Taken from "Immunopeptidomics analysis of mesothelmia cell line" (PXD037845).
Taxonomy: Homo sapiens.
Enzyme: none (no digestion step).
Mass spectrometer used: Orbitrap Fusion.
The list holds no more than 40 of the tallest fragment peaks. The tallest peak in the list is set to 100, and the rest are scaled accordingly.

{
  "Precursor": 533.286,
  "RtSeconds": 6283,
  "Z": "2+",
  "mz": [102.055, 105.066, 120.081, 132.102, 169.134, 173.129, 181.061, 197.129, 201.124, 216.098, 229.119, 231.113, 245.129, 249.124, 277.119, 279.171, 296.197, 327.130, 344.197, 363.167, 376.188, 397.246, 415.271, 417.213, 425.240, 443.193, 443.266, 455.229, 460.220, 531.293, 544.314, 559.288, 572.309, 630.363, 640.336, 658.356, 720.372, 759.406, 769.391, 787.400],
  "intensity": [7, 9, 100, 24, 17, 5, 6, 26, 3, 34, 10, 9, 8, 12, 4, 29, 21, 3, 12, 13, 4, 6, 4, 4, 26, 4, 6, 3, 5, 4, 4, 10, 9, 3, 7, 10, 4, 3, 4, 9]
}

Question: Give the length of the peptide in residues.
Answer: Length: 9 residues.

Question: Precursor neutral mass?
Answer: (m/z − 1.00728) × 2 = 1064.557 Da.

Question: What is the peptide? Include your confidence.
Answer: SQFPVVEFL - 0.99

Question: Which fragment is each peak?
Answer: immonium E at 102.06 | immonium F at 120.08 | y1 at 132.10 | int. PV-CO at 169.13 | int. PV at 197.13 | int. VE-CO at 201.12 | b2 at 216.10 | int. VE at 229.12 | int. FP at 245.13 | int. EF-CO at 249.12 | int. EF at 277.12 | y2 at 279.17 | int. PVV at 296.20 | int. FPV at 344.20 | b3 at 363.17 | int. VEF at 376.19 | int. PVVE at 425.24 | b4-NH3 at 443.19 | int. FPVV at 443.27 | b4 at 460.22 | a5 at 531.29 | b5 at 559.29 | int. PVVEF at 572.31 | a6 at 630.36 | b6 at 658.36 | a7 at 759.41 | b7-H2O at 769.39 | b7 at 787.40

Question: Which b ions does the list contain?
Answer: b2, b3, b4, b5, b6 and b7.

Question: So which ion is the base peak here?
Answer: m/z 120.081 is assigned as immonium F, that is, the immonium ion of phenylalanine.

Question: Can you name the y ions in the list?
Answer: y1 and y2.

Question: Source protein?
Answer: Exportin-6 (XPO6, Q96QU8), residues 390 to 398.